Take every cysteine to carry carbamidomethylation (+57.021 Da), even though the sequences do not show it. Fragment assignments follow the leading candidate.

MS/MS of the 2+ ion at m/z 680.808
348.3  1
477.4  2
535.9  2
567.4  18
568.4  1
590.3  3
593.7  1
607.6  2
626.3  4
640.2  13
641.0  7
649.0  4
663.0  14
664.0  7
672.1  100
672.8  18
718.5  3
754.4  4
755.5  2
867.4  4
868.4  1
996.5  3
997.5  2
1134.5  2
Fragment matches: y5 626.3, y6 754.4, y7 867.4, y8 996.5, y9^2 567.4, b3-17 348.3, b4-17 477.4, b5-17 590.3, b6-17 718.5, precursor-18^2 672.1, y6 isotope 755.5, y7 isotope 868.4, y8 isotope 997.5
Interpretation: QVHEIQSCM(+15.99)GR
Conf.: very high, 99%
Modifications: oxidation on M9
Theoretical neutral mass: 1359.6024 Da
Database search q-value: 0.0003
Precursor neutral mass: 1359.601 Da
Order not fixed by the main ion series: Q1-V2, S7-R11

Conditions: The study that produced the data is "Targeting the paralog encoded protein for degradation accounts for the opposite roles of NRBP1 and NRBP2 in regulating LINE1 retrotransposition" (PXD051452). Species: Homo sapiens. Recorded for this sample: strain: MCF-7; material: cells; extract: immunoprecipitate, in-gel trypsin digest. Proteins were proteolysed with trypsin. The fragment scans are low resolution (about ±0.5 m/z).